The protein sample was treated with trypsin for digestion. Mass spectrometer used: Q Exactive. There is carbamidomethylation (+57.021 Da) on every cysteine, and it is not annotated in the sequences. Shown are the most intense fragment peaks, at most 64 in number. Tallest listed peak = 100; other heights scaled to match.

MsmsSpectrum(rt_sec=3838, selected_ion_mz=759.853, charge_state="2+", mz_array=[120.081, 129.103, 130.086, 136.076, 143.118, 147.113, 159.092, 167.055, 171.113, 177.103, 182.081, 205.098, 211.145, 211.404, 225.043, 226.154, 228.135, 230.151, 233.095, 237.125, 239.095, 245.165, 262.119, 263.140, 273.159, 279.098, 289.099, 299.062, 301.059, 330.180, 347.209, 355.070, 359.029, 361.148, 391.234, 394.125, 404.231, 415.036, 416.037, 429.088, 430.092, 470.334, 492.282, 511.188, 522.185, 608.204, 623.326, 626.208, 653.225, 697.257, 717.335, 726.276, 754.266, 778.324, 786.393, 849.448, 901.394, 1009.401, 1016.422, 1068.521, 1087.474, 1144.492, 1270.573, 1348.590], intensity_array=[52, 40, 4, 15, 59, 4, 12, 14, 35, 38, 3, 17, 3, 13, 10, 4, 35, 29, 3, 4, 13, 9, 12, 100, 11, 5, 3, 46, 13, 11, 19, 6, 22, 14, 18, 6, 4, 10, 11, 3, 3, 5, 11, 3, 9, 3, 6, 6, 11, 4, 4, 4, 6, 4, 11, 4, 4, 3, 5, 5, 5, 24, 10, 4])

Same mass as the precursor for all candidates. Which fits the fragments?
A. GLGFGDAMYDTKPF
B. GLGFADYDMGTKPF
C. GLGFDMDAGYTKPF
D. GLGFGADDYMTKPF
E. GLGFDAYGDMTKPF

(D)

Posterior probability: 0.99
Fragment annotation: 263.14 is y2, 143.12 is a2, 120.08 is immonium F, 177.10 is int GF-CO, 228.14 is b3, 171.11 is b2, 230.15 is int TK, 1144.49 is y10, 391.23 is y3, 205.10 is int GF, 136.08 is immonium Y, 262.12 is int GFG, 492.28 is y4, 786.39 is y6, 623.33 is y5, 394.13 is int DDY, 1087.47 is y9, 279.10 is int DY, 1348.59 is y12, 226.15 is int KP, 233.10 is int MT, 1009.40 is b10-H2O, 511.19 is int DYMT